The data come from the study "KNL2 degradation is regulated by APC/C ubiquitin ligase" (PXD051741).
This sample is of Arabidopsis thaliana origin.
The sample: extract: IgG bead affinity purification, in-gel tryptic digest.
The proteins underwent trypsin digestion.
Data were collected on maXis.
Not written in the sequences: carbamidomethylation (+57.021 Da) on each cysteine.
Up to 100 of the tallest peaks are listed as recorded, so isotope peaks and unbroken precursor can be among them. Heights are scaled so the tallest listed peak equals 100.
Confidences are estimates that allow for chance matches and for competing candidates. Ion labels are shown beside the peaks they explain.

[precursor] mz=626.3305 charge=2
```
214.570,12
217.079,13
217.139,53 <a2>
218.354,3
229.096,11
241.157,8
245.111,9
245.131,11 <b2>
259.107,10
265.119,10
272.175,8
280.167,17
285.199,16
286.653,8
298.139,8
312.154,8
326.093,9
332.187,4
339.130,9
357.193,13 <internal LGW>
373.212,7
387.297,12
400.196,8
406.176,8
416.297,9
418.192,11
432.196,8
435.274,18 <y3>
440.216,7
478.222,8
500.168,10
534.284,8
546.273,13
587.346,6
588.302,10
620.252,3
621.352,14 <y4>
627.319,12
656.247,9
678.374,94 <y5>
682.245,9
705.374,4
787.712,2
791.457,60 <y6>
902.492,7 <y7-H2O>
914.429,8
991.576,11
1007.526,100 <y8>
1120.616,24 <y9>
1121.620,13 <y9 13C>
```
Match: MLSELGWLFR
Est. probability: 0.99
Lower-ranked matches: none close
Modified residues: none
Molecular formula: C59H90N14O14S
Calculated mass: 1250.6482 Da
Error: -1.4 ppm
Explained intensity: 54%
Backbone bonds with an ion: 6 of 9
Order not shown by the fragments: S3-E4, L8-R10